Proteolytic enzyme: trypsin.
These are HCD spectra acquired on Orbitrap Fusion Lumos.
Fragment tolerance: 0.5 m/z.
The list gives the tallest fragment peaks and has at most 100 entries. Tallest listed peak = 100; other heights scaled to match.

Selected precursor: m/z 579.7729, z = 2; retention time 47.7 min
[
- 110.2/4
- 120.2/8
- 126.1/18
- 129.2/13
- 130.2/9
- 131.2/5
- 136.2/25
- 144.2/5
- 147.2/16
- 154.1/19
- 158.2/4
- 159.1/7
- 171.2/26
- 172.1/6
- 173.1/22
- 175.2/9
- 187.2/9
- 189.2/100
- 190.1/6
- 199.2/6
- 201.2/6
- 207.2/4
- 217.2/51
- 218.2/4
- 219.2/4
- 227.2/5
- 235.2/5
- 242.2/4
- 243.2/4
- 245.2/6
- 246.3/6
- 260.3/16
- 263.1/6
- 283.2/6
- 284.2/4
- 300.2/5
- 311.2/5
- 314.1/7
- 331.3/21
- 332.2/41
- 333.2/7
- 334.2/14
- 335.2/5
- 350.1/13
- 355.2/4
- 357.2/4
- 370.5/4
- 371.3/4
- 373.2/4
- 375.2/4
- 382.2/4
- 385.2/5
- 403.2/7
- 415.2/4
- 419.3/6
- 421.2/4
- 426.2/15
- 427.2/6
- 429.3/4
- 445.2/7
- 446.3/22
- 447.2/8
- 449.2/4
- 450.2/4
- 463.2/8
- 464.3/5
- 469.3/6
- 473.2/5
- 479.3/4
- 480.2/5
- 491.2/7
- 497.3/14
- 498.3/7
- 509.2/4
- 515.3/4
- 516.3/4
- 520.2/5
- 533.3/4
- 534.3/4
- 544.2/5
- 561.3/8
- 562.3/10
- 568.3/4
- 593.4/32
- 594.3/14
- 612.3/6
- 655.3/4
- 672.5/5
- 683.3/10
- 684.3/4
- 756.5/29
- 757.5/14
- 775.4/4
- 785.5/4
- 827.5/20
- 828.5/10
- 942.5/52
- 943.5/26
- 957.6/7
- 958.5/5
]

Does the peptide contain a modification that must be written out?
None to report.

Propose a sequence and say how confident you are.
SEDAYFDALK, probability 99%

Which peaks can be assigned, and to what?
120.2 [imm F] | 129.2 [y1-H2O] | 136.2 [imm Y] | 147.2 [y1] | 189.2 [a2] | 199.2 [b2-H2O] | 217.2 [b2] | 242.2 [y2-H2O] | 243.2 [y2-NH3] | 260.3 [y2] | 314.1 [b3-H2O] | 331.3 [y3] | 332.2 [b3] | 375.2 [a4] | 385.2 [b4-H2O] | 403.2 [b4] | 429.3 [y4-NH3] | 446.3 [y4] | 447.2 [y4 M+1] | 593.4 [y5] | 594.3 [y5 M+1] | 756.5 [y6] | 757.5 [y6 M+1] | 827.5 [y7] | 828.5 [y7 M+1] | 942.5 [y8] | 943.5 [y8 M+1]

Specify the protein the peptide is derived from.
Uncharacterized protein (Tb03.25B21.124, Q57XJ6), residues 367 to 376.

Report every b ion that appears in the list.
b2, b3 and b4.

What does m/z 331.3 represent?
m/z 331.3 is y3: the last 3 residues (ALK), charge 1+.

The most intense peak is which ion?
m/z 189.2 is identified as a2, representing the first 2 residues (SE), charge 1+, minus CO.